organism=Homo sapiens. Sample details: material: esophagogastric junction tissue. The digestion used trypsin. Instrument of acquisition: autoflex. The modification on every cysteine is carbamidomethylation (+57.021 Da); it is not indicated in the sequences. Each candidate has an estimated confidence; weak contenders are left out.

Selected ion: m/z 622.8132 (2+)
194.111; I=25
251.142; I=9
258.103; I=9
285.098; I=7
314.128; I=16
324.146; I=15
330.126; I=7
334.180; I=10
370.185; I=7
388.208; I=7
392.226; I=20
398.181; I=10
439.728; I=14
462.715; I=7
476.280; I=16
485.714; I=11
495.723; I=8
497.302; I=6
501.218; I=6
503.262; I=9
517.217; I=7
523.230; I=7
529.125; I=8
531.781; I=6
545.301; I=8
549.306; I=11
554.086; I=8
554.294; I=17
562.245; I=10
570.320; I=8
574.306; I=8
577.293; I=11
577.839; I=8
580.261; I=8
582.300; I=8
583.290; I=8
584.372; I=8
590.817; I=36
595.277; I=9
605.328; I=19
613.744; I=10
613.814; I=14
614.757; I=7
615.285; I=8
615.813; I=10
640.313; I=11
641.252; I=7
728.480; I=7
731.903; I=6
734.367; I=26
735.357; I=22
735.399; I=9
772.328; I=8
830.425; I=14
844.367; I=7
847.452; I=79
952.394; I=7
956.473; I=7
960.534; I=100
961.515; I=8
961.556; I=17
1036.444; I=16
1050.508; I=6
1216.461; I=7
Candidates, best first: {"M[Oxidation]HLLEETTVR": "99%"}
Modifications: oxidation on M1
Formula: C52H89N15O18S
Theoretical neutral mass: 1243.6231 Da
Error: -9.0 ppm
Explained intensity: 42%
Bond coverage: 6 of 9
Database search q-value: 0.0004
Protein: Tenascin-X (TNXB, P22105)
Position in protein: 757-766
Organism: Homo sapiens
Marked peaks:
194.111; I=25 = unknown
251.142; I=9 = unknown
258.103; I=9 = unknown
285.098; I=7 = b2
314.128; I=16 = unknown
324.146; I=15 = unknown
330.126; I=7 = unknown
334.180; I=10 = unknown
370.185; I=7 = a3
388.208; I=7 = unknown
392.226; I=20 = unknown
398.181; I=10 = b3
439.728; I=14 = unknown
462.715; I=7 = unknown
476.280; I=16 = y4
485.714; I=11 = unknown
495.723; I=8 = unknown
497.302; I=6 = unknown
501.218; I=6 = unknown
503.262; I=9 = unknown
517.217; I=7 = unknown
523.230; I=7 = unknown
529.125; I=8 = unknown
531.781; I=6 = unknown
545.301; I=8 = unknown
549.306; I=11 = y9^2
554.086; I=8 = unknown
554.294; I=17 = unknown
562.245; I=10 = unknown
570.320; I=8 = unknown
574.306; I=8 = unknown
577.293; I=11 = unknown
577.839; I=8 = unknown
580.261; I=8 = unknown
582.300; I=8 = unknown
583.290; I=8 = unknown
584.372; I=8 = unknown
590.817; I=36 = parent-CH4SO^2
595.277; I=9 = unknown
605.328; I=19 = y5
613.744; I=10 = unknown
613.814; I=14 = parent-H2O^2
614.757; I=7 = unknown
615.285; I=8 = unknown
615.813; I=10 = unknown
640.313; I=11 = b5
641.252; I=7 = unknown
728.480; I=7 = unknown
731.903; I=6 = unknown
734.367; I=26 = y6
735.357; I=22 = unknown
735.399; I=9 = unknown
772.328; I=8 = unknown
830.425; I=14 = y7-NH3
844.367; I=7 = unknown
847.452; I=79 = y7
952.394; I=7 = unknown
956.473; I=7 = unknown
960.534; I=100 = y8
961.515; I=8 = unknown
961.556; I=17 = unknown
1036.444; I=16 = unknown
1050.508; I=6 = unknown
1216.461; I=7 = unknown